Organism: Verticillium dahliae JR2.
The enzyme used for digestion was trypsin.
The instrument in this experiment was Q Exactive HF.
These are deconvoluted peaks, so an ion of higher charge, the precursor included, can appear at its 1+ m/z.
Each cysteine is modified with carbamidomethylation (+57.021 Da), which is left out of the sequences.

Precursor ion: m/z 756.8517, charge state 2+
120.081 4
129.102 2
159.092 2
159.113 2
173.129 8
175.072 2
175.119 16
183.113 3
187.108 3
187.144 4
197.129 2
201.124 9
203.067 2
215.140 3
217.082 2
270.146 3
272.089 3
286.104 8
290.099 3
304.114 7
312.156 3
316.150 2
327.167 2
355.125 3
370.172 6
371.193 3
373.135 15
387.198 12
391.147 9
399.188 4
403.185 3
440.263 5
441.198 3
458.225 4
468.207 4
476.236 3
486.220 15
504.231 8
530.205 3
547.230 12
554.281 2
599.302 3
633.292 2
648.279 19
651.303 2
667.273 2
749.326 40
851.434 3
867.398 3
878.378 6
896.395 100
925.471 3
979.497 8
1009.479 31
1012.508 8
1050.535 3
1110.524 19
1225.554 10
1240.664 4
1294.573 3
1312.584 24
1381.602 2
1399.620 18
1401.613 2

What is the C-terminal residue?
Arginine, written R.

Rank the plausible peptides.
ISSDTIFTTCPDR [0.99]

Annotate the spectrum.
120.081,imm(F)
173.129,a2
175.072,internal-SS
175.119,y1
183.113,b2-H2O
187.144,internal-TI-CO
197.129,internal-TI-H2O
201.124,b2
203.067,internal-SD
215.140,internal-TI
217.082,internal-DT
270.146,b3-H2O
272.089,internal-SSD-H2O
286.104,internal-SDT-H2O
290.099,internal-SSD
304.114,internal-SDT
370.172,y3-NH3
387.198,y3
391.147,internal-SSDT
403.185,b4
476.236,a5
486.220,b5-H2O
504.231,b5
530.205,y4-NH3
547.230,y4
599.302,b6-H2O
648.279,y5
749.326,y6
878.378,y7-H2O
896.395,y7
1009.479,y8
1110.524,y9
1225.554,y10
1294.573,y11-H2O
1312.584,y11
1381.602,y12-H2O
1399.620,y12

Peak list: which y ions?
y1, y3, y4, y5, y6, y7, y8, y9, y10, y11 and y12.

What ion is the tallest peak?
m/z 896.395 = y7; the last 7 residues (FTTCPDR), charge 1+.